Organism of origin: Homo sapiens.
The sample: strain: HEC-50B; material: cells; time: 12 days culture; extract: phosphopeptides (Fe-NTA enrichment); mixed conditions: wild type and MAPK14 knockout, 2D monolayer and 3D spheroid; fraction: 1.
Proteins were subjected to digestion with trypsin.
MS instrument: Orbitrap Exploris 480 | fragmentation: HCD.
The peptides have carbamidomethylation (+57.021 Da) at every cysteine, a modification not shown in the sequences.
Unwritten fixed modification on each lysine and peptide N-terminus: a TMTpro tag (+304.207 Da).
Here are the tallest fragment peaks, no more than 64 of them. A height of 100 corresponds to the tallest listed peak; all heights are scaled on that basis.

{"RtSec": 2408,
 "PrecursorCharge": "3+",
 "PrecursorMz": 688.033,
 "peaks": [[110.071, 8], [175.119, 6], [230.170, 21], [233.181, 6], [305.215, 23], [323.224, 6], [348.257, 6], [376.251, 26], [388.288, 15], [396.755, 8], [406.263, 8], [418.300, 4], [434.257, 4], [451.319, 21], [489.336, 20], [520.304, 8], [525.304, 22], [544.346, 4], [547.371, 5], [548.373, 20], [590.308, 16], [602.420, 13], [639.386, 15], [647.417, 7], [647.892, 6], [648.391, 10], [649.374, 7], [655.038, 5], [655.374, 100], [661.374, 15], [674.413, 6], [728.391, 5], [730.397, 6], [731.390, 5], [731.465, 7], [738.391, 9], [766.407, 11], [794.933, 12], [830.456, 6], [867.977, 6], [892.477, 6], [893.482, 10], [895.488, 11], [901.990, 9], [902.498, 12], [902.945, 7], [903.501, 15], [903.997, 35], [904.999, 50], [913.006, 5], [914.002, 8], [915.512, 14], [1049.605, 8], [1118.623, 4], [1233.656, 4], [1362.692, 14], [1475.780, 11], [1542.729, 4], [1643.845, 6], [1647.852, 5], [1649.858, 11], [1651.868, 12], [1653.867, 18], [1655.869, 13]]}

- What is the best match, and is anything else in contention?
  AIIES(ph)DQEQGRK
Confidence: 99%

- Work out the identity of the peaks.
  451.319 (y1) | 396.755 (y4²⁺) | 1049.605 (y6) | 525.304 (y6²⁺) | 376.251 (b1) | 489.336 (b2) | 602.420 (b3) | 731.465 (b4) | 647.417 (y3-NH3) | 1233.656 (y8-H3PO4) | 1362.692 (y9-H3PO4) | 1475.780 (y10-H3PO4) | 738.391 (y10-H3PO4²⁺) | 794.933 (y11-H3PO4²⁺) | 915.512 (b6-H3PO4) | 348.257 (a1) | 655.374 (p-H3PO4³⁺) | 305.215 (whole tag)

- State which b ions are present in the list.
  b1, b2, b3 and b4.

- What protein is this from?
  Secernin-1 (SCRN1, Q12765), residues 356 to 367.

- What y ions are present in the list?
  y1, y4 and y6.

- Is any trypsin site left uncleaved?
  1, on the C-terminal side of R11.